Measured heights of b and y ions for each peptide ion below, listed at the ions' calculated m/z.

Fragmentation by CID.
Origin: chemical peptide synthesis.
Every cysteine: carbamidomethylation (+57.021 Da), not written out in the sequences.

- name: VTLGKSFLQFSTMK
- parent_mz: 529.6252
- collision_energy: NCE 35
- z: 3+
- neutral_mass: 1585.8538
201.123  8 [b2]
371.229  5 [b4]
379.201  1 [y3]
423.758  2 [b8^2]
427.726  2 [y7^2]
466.233  3 [y4]
487.787  5 [b9^2]
499.324  2 [b5]
501.260  9 [y8^2]
608.823  1 [y10^2]
613.301  8 [y5]
637.334  22 [y11^2]
693.876  100 [y12^2]
733.424  2 [b7]
741.360  5 [y6]
744.400  17 [y13^2]
846.508  4 [b8]
END

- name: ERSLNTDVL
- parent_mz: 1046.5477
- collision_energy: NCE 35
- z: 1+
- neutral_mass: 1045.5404
600.310  2 [b5]
701.358  3 [b6]
816.385  100 [b7]
915.453  10 [b8]
917.505  26 [y8]
END

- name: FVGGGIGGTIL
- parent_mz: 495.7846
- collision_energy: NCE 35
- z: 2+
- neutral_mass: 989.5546
245.186  8 [y2]
247.144  39 [b2]
304.166  4 [b3]
346.234  5 [y3]
361.187  3 [b4]
403.255  37 [y4]
418.208  12 [b5]
460.277  39 [y5]
531.293  42 [b6]
573.361  6 [y6]
588.314  17 [b7]
630.382  6 [y7]
645.336  4 [b8]
687.404  8 [y8]
744.425  42 [y9]
746.383  18 [b9]
843.493  3 [y10]
859.467  100 [b10]
END